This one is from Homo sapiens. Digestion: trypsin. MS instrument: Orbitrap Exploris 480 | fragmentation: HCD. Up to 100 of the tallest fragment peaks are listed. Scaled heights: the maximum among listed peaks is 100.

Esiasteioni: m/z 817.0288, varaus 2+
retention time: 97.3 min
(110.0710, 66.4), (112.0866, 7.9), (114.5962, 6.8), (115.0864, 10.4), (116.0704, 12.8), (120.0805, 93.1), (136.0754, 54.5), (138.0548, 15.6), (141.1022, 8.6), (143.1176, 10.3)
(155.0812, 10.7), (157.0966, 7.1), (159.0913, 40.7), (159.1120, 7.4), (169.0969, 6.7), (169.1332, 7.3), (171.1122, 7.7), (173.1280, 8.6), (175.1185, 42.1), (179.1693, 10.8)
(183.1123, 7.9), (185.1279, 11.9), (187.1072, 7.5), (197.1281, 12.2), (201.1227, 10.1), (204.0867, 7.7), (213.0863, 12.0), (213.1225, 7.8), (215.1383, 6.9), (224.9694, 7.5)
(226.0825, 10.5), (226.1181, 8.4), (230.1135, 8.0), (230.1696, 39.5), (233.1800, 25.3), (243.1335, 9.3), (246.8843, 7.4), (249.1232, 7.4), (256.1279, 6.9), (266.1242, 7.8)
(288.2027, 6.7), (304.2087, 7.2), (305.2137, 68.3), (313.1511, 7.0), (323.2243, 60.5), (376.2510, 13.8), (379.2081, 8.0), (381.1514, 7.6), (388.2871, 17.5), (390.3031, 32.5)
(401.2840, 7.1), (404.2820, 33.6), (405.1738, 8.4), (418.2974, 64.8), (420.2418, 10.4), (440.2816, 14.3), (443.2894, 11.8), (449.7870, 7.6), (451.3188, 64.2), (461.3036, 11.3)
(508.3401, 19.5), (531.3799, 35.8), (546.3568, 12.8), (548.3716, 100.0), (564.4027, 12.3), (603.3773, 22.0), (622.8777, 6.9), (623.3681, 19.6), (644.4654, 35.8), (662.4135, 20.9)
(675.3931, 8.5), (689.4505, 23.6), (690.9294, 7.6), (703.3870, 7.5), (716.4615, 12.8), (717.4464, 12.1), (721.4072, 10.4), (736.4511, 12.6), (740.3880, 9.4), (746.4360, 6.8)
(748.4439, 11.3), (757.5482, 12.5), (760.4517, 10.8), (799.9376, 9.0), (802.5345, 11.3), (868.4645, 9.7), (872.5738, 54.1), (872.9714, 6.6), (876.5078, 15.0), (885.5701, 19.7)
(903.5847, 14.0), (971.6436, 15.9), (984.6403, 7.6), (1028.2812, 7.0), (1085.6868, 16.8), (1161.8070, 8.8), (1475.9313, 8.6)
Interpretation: [TMTpro]-LILLDVNPK[TMTpro]
Conf.: very strong, 99%
Alternatives: none
Intensity explained: 31%
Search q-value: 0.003
Source protein: Protein-glutamine gamma-glutamyltransferase 2 (TGM2, P21980)
Termini: one end was not made by the enzyme
Residues the ladder does not order: none
Peak assignments: intact tag = 305.21, a1 = 390.30, b1 = 418.30, y1 = 451.32, b2 = 531.38, y2 = 548.37, b3 = 644.47, y3 = 662.41, b4 = 757.55, b5 = 872.57, y5 = 876.51, b6 = 971.64, b7 = 1085.69